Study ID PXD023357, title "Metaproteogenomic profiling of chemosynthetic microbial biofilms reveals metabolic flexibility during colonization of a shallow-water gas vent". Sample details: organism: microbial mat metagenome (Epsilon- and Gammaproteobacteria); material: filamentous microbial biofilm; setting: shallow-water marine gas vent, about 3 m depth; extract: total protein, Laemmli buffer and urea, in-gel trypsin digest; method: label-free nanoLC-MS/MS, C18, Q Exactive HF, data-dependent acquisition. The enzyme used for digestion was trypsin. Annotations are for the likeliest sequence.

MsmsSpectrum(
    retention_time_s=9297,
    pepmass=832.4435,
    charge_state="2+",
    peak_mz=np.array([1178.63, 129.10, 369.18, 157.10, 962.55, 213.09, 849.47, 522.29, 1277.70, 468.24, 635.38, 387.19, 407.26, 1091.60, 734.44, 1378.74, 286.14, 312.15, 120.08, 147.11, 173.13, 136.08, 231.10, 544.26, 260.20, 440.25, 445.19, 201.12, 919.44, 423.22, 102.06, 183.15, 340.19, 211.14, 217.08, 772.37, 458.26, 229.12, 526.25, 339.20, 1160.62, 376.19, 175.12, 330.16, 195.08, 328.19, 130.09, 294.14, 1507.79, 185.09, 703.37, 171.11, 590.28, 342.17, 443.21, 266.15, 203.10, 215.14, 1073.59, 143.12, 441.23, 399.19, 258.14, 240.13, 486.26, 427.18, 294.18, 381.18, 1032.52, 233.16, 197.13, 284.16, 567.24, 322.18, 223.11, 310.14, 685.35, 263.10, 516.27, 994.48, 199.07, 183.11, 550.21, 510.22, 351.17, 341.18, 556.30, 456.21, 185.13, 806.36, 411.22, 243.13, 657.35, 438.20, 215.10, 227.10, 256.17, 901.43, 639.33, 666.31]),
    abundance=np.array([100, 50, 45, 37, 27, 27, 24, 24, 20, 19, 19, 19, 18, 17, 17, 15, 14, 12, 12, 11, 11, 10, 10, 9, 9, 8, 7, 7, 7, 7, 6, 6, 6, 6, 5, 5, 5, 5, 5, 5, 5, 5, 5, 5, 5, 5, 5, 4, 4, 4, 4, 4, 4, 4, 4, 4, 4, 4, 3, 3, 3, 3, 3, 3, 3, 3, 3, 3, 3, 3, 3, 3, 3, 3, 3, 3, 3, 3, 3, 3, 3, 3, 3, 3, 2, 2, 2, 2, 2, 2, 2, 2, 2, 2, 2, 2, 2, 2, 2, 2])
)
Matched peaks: 102.06 = imm E, 120.08 = imm F, 129.10 = a2, 130.09 = y1-17, 147.11 = y1, 157.10 = b2, 173.13 = int(TV-28), 183.11 = int(TV-18), 199.07 = int(SE-18), 201.12 = int(TV), 203.10 = int(ET-28), 213.09 = int(ET-18), 215.10 = int(DV), 215.14 = int(EL-28), 217.08 = int(SE), 229.12 = int(VE), 231.10 = int(ET), 243.13 = int(EL), 258.14 = a3, 260.20 = y2, 263.10 = int(DF), 286.14 = b3, 312.15 = int(VET-18), 328.19 = int(LDV), 330.16 = int(VET), 369.18 = b4-18, 376.19 = int(IDF), 387.19 = b4, 407.26 = y3, 443.21 = int(DVID), 445.19 = int(SELD), 458.26 = a5, 468.24 = b5-18, 486.26 = b5, 522.29 = y4, 635.38 = y5, 734.44 = y6, 849.47 = y7, 962.55 = y8, 1073.59 = y9-18, 1091.60 = y9, 1160.62 = y10-18, 1178.63 = y10, 1277.70 = y11, 1378.74 = y12, 1507.79 = y13
Likeliest peptide: GVETVSELDVIDFLK - very high
Elemental formula: C75H122N16O26; Precursor error: +0.5 ppm; Intensity explained: 76%; Bonds covered: 13 of 14; Observed mass: 1662.872 Da